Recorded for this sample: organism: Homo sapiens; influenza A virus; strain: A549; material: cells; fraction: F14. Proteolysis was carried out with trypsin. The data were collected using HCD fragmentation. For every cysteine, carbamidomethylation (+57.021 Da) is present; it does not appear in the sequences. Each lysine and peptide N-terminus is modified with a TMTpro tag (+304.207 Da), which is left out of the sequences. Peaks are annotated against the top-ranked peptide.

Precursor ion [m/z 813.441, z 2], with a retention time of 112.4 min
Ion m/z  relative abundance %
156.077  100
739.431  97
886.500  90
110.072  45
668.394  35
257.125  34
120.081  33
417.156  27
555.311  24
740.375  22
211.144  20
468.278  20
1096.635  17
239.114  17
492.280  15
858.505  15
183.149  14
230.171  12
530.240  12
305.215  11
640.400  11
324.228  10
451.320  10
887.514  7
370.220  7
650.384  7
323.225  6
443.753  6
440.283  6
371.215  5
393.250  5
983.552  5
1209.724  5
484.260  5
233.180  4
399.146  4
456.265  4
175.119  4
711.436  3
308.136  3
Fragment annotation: imm H (110.072) | imm F (120.081) | y1 (156.077) | internal PL-CO (183.149) | internal PL (211.144) | y2-H2O (239.114) | y2 (257.125) | intact tag (305.215) | internal PLL (324.228) | y3-H2O (399.146) | y3 (417.156) | a1 (440.283) | b1 (468.278) | internal PLLC (484.260) | y4 (530.240) | b2 (555.311) | a3 (640.400) | b3-H2O (650.384) | b3 (668.394) | a4 (711.436) | b4 (739.431) | y6 (740.375) | a5 (858.505) | b5 (886.500) | b6 (983.552) | b7 (1096.635) | b8 (1209.724)
Interpretation: YSIAFPLLCTH
Confidence: 0.99
Mods: only the fixed ones | Chemical formula: C70[13C]7H117N15[15N]2O19S | Share of listed intensity explained: 89% | Backbone bonds with an ion: 10 of 10 | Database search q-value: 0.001 | From protein: Nck-associated protein 1 (NCKAP1, Q9Y2A7) | Species: Homo sapiens | Measured neutral mass: 1624.867 Da | Residues whose order the peaks leave open: none